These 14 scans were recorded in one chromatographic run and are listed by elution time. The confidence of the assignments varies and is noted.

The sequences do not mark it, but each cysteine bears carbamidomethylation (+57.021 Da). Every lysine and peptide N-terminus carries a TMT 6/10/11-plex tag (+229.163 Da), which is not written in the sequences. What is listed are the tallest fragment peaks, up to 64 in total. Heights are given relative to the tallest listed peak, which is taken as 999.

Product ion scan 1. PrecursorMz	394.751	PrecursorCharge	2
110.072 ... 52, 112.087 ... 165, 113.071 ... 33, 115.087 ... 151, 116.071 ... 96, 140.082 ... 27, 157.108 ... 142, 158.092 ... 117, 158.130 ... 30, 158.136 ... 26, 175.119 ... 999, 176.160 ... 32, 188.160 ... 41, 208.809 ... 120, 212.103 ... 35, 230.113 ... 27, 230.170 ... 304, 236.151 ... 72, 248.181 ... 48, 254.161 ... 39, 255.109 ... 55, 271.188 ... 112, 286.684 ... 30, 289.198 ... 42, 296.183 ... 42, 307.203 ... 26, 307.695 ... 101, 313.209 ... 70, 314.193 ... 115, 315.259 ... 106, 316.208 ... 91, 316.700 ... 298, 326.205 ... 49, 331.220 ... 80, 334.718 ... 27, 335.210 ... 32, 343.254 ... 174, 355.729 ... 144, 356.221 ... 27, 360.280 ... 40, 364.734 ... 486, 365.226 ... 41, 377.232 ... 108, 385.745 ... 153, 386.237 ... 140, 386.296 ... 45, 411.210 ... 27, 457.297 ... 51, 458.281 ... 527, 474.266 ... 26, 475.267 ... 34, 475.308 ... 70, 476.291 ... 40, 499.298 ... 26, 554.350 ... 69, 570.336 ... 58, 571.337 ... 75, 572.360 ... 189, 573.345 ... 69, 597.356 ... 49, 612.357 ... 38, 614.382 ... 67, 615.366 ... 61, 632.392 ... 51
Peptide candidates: not identified

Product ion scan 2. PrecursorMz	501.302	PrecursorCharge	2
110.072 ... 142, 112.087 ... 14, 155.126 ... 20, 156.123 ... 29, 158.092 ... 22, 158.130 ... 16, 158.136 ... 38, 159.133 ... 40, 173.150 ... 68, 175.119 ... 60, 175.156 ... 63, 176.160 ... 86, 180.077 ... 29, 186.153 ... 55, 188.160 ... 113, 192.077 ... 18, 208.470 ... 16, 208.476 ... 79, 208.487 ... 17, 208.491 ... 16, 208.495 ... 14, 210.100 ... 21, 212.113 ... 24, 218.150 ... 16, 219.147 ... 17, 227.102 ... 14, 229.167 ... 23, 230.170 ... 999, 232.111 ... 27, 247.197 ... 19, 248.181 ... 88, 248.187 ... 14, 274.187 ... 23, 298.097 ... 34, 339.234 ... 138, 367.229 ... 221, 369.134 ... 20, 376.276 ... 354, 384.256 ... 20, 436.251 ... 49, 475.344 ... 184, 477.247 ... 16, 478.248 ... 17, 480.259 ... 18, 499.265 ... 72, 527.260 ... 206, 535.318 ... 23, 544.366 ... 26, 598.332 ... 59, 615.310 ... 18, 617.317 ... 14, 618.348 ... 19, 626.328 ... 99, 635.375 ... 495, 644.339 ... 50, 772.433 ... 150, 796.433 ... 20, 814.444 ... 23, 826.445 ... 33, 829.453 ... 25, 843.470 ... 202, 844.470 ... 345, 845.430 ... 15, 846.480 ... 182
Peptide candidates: unidentified

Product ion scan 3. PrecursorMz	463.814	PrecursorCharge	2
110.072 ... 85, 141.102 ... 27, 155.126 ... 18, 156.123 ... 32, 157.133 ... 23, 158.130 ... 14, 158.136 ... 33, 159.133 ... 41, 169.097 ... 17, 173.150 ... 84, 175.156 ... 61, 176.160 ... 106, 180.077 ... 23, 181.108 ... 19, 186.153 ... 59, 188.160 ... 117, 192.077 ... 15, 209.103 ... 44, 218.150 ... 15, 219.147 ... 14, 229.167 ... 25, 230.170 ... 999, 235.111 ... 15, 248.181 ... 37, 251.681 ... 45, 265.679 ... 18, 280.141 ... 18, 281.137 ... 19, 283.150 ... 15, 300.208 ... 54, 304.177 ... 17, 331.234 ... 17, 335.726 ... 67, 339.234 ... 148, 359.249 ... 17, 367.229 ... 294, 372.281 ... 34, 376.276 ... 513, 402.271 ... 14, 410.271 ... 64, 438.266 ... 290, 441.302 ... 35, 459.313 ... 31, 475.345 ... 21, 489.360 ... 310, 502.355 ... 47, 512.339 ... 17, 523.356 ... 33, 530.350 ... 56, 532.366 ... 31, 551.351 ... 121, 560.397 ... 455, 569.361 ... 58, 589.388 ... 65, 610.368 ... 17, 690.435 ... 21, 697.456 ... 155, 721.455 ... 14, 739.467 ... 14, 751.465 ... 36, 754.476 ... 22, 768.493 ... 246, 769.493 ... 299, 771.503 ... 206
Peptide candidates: no confident match

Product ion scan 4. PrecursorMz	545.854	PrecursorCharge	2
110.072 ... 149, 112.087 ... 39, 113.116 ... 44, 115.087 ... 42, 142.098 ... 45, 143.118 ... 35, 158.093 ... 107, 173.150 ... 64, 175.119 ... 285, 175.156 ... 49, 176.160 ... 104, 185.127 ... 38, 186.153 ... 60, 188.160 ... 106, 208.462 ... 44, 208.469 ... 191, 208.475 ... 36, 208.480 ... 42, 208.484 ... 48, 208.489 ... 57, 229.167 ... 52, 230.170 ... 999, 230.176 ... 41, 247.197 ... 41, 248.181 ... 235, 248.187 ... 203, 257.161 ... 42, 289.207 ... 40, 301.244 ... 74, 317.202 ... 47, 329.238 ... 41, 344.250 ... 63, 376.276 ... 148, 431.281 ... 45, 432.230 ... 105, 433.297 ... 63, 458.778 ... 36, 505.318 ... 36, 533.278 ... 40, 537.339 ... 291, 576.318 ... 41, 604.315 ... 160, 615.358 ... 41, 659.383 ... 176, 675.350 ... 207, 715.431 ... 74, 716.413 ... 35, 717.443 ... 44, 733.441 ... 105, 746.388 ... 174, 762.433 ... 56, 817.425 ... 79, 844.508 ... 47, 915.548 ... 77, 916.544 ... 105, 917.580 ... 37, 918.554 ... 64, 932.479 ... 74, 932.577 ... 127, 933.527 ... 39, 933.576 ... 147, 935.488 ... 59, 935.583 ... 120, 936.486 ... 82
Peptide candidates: no reliable match

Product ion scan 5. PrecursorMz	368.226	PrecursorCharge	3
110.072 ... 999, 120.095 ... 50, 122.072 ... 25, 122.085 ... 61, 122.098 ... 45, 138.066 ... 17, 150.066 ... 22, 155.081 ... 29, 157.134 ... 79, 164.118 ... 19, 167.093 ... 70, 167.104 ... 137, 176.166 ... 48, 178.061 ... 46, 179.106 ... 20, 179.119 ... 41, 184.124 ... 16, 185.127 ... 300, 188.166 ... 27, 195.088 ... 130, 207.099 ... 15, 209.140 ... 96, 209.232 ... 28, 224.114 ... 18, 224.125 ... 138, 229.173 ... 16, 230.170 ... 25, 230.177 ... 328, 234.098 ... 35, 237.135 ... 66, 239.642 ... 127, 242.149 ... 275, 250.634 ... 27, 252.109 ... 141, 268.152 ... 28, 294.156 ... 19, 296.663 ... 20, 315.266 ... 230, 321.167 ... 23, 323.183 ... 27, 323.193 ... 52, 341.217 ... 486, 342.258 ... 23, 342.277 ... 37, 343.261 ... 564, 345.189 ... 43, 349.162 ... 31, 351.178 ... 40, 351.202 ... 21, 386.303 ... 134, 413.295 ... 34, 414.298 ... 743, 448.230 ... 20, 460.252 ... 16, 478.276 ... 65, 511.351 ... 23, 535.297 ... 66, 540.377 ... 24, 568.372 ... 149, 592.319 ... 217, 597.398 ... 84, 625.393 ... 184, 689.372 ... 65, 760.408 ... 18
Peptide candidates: no reliable match

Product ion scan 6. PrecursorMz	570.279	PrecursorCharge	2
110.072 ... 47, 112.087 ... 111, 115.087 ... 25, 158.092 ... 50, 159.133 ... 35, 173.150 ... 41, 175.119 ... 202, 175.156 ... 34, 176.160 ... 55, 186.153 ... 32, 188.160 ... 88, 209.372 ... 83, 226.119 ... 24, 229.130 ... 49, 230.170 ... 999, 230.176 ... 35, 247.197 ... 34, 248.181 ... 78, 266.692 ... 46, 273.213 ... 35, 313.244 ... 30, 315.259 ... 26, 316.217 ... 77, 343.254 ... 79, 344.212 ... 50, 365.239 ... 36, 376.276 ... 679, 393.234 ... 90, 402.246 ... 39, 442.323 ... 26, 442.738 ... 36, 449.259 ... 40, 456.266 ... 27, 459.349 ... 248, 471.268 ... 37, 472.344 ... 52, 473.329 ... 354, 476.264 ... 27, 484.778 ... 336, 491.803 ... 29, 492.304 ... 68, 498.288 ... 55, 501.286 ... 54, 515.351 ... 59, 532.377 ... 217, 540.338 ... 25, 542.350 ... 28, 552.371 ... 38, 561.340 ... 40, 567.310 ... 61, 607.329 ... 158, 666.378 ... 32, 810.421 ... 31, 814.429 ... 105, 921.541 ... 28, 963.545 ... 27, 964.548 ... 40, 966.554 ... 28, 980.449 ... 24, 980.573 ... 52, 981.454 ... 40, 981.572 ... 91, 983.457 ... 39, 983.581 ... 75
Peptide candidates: unknown

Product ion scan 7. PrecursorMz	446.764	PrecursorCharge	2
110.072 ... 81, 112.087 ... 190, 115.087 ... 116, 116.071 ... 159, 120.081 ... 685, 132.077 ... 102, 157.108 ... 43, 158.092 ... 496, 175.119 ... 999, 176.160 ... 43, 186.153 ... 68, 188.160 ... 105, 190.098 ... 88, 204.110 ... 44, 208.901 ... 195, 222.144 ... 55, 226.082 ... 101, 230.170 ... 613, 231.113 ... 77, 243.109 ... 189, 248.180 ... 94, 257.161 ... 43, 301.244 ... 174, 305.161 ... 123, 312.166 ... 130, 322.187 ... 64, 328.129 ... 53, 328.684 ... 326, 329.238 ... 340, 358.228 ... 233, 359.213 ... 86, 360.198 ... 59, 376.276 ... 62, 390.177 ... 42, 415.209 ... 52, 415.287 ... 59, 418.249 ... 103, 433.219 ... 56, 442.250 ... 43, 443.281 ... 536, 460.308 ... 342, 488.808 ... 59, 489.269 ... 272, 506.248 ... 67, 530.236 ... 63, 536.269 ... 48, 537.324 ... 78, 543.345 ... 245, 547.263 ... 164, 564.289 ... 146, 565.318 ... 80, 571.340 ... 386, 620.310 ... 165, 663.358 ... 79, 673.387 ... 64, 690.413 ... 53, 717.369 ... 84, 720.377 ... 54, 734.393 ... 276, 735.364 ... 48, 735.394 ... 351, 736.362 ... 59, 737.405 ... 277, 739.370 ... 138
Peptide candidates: unknown

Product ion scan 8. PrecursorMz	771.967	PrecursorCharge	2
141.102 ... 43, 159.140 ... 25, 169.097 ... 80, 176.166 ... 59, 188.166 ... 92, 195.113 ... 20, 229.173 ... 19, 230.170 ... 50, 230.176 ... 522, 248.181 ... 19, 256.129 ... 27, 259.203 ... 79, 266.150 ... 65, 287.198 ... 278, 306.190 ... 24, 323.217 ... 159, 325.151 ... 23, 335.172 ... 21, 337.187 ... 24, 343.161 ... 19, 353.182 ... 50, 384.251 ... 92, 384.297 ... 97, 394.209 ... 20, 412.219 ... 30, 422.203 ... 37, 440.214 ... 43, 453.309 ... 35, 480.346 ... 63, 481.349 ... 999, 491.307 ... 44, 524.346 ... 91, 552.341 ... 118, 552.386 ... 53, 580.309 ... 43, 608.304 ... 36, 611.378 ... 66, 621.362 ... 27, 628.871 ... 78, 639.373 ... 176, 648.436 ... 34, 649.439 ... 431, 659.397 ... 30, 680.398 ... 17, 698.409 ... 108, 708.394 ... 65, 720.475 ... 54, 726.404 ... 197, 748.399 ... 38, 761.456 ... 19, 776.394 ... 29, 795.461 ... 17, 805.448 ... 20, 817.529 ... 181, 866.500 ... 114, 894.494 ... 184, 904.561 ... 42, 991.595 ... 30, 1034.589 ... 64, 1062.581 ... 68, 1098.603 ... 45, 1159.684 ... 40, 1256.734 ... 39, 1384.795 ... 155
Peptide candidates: no confident match

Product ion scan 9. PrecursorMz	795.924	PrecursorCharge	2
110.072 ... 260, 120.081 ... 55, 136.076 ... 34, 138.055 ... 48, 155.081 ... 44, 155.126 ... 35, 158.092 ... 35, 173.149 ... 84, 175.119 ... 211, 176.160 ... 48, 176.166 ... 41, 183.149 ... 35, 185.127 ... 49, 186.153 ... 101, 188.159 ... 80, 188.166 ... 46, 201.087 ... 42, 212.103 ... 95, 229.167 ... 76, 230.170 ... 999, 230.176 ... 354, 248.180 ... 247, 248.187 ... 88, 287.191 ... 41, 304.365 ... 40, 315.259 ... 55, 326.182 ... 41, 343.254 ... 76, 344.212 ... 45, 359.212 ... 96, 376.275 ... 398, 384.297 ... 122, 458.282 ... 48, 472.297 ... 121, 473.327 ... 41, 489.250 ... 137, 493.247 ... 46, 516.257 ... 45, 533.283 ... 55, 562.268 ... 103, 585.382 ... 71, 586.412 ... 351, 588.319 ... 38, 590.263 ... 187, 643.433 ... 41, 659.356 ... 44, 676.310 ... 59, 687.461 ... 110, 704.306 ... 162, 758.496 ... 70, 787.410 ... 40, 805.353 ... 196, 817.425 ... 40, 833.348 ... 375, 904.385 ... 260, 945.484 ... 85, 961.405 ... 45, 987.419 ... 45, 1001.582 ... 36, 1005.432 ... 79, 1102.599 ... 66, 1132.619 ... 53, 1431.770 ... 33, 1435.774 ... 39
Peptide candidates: {"GSDVASAQLPNFR": "good, 85%", "none of these": "speculative, 15%"}
Chemical formula: C66[13C]4H112N19[15N]O22
Monoisotopic mass: 1589.8365 Da
Cleavages seen: 8 of 12
Explained peaks: 175.119 (y1); 533.283 (y4); 1102.599 (y10); 287.191 (b1); 489.250 (b3); 588.319 (b4); 659.356 (b5); 817.425 (b7); 945.484 (b8); 158.092 (y1-NH3); 516.257 (y4-NH3); 787.410 (precursor-NH3 2+); 120.081 (immonium F); 230.170 (cleaved tag)

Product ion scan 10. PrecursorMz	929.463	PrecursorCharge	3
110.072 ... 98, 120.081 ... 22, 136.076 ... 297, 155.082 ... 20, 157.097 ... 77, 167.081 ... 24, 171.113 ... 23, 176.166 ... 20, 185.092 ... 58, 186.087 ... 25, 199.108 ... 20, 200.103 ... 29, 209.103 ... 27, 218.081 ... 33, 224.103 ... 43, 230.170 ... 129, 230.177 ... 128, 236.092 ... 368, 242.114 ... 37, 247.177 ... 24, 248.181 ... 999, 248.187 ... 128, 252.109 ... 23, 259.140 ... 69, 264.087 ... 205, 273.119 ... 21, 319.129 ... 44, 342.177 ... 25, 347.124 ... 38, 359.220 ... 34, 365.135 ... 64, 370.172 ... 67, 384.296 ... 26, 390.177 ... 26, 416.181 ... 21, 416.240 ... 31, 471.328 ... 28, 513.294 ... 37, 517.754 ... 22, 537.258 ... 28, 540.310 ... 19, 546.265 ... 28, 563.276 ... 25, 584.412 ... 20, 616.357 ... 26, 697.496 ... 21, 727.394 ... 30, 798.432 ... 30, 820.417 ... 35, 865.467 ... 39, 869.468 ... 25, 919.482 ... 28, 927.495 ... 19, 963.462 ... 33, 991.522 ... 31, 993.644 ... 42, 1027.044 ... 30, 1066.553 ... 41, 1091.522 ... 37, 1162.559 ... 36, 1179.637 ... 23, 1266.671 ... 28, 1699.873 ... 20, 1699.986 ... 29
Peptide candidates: not identified

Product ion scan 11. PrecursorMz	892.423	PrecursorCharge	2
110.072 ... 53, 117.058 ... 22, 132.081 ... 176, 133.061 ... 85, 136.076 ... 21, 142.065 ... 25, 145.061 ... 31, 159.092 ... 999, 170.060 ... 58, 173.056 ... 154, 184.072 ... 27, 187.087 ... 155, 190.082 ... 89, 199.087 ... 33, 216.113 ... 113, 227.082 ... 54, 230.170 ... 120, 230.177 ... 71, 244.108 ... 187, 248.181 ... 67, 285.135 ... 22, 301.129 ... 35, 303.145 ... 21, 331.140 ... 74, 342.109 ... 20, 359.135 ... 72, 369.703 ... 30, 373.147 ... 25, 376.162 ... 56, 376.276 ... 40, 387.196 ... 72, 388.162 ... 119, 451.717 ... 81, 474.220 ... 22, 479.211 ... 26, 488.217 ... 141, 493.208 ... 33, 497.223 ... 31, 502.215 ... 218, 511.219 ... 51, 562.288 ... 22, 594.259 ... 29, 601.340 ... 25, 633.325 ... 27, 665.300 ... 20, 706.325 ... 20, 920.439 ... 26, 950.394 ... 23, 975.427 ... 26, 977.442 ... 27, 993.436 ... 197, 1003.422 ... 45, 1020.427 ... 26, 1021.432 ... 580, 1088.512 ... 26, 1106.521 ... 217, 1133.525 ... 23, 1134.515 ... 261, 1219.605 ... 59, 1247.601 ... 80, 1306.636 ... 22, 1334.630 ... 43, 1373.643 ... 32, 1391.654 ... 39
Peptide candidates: unassigned

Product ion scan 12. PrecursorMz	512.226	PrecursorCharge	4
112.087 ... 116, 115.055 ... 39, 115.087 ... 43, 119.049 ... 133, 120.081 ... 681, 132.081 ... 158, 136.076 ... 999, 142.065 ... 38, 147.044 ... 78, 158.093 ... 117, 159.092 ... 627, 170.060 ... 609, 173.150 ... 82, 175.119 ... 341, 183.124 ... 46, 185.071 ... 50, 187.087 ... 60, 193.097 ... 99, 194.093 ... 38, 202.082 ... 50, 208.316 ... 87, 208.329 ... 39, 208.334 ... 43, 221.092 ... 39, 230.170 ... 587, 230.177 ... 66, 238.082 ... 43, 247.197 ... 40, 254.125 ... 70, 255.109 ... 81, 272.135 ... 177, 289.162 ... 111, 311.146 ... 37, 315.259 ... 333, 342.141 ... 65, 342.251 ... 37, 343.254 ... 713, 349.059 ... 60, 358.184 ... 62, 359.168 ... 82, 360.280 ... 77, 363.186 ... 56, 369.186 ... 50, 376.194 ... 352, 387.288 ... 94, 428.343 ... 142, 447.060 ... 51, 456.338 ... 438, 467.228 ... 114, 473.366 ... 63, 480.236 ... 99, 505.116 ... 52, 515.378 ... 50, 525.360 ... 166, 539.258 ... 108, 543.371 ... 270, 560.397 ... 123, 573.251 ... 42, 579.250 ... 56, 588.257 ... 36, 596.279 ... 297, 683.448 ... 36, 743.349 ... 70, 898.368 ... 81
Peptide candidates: no peptide assigned

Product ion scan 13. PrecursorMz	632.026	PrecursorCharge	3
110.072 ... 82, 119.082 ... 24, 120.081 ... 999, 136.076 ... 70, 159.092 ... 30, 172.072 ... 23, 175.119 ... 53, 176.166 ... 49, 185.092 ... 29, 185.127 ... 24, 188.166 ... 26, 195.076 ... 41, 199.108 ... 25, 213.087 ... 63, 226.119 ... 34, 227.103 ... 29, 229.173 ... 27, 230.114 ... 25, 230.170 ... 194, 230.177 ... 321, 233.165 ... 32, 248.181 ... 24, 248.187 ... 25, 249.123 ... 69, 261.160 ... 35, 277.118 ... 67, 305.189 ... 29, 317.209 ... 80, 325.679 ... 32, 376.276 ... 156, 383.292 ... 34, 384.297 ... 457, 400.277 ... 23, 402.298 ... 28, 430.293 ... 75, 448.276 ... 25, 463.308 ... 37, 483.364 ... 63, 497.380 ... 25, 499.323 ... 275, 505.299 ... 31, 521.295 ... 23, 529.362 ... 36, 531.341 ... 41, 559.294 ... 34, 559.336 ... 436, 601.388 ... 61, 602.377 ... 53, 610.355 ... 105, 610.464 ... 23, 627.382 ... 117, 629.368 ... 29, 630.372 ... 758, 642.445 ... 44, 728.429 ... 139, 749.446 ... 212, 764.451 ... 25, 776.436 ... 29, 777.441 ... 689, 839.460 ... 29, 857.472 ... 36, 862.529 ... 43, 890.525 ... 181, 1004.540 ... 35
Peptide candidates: not identified

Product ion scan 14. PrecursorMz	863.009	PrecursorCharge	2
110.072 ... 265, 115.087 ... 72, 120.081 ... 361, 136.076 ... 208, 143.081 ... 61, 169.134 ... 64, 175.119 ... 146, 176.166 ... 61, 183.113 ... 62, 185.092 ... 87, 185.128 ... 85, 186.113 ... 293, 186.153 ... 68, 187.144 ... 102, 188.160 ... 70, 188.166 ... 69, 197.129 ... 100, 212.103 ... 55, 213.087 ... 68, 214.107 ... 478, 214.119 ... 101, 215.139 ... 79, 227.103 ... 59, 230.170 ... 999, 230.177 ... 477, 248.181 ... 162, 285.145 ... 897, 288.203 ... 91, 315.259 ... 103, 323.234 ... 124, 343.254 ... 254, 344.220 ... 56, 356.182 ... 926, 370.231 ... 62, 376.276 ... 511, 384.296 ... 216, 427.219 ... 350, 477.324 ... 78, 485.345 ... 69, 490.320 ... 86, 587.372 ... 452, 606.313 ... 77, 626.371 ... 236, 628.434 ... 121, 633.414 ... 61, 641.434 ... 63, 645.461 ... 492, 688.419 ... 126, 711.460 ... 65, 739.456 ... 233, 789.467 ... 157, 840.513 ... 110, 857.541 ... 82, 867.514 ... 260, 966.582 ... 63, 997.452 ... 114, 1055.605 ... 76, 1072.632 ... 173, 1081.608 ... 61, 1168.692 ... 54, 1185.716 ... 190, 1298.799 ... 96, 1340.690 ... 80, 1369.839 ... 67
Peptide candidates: unknown

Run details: Taxon: Homo sapiens. Human cells were infected with SARS-CoV-2 and their proteome and translatome were profiled at 2, 6, 10 and 24 hours after infection. Samples were multiplexed with TMT labelling, with a bridge channel of control sample, and the pooled multiplex was fractionated by high-pH reversed-phase chromatography. Protein digestion was performed with trypsin. The peptide ions were fragmented by HCD; the mass spectrometer was Q Exactive HF.